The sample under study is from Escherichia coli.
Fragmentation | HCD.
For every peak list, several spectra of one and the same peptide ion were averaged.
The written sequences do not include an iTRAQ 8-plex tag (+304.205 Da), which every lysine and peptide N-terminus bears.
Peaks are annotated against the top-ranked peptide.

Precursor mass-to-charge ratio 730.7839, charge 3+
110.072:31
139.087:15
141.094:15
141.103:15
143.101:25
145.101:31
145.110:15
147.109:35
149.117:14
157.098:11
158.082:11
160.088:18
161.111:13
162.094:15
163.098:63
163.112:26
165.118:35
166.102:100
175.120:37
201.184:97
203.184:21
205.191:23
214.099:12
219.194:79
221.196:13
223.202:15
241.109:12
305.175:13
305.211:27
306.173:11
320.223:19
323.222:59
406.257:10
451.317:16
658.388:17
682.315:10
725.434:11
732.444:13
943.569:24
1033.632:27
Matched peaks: 175.120: y1 | 305.211: tag ion | 1033.632: y6 | 725.434: b4 | 406.257: b1
Potential peptides:
1) TFTAKPETVKR 0.90
Mods: only the fixed ones
Bond coverage: 4 of 10
Protein match: Large ribosomal subunit protein uL13 (rplM, P0AA10)
Location: 3-13
Taxon: Escherichia coli
Residues whose order the peaks leave open: F2-A4, P6-K10